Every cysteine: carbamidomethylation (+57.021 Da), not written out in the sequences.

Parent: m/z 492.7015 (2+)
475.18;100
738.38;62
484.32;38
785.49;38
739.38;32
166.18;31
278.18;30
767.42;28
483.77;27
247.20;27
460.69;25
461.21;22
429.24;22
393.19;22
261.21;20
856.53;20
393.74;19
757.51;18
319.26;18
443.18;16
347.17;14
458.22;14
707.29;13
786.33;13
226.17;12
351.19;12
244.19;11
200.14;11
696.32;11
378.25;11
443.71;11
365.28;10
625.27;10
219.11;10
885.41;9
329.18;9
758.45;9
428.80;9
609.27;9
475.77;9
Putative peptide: VM(+15.99)EDSEMK (high, 98%)
Molecular formula: C38H65N9O17S2 | Calculated mass: 983.3940 Da | Error: -5.6 ppm | Cleavages seen: 4 of 7 | Source protein: Uncharacterized protein (AB1Y20_014575, A0AB34IES0) | Protein positions: 339-346 | Species: Prymnesium parvum | Measured neutral mass: 983.388 Da
Peaks accounted for:
475.18;100 <none>
738.38;62 <y6>
484.32;38 <none>
785.49;38 <none>
739.38;32 <y6 iso1>
166.18;31 <none>
278.18;30 <y2>
767.42;28 <none>
483.77;27 <prec-H2O^2+>
247.20;27 <b2>
460.69;25 <none>
461.21;22 <none>
429.24;22 <none>
393.19;22 <none>
261.21;20 <y2-NH3>
856.53;20 <none>
393.74;19 <none>
757.51;18 <none>
319.26;18 <none>
443.18;16 <y7^2+>
347.17;14 <none>
458.22;14 <none>
707.29;13 <b6>
786.33;13 <none>
226.17;12 <none>
351.19;12 <none>
244.19;11 <none>
200.14;11 <none>
696.32;11 <none>
378.25;11 <none>
443.71;11 <none>
365.28;10 <none>
625.27;10 <none>
219.11;10 <a2>
885.41;9 <y7>
329.18;9 <none>
758.45;9 <none>
428.80;9 <none>
609.27;9 <y5>
475.77;9 <none>

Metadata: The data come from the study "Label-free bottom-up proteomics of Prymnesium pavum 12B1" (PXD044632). The sample was obtained from Prymnesium parvum. Conditions of this sample: strain: 12B1; material: lyophilized cell pellet; extract: tryptic peptides (urea/SDS lysate). The digest was prepared with trypsin. Instrument: Orbitrap Fusion, CID. Fragment masses are of low resolution, good to about 0.5 m/z.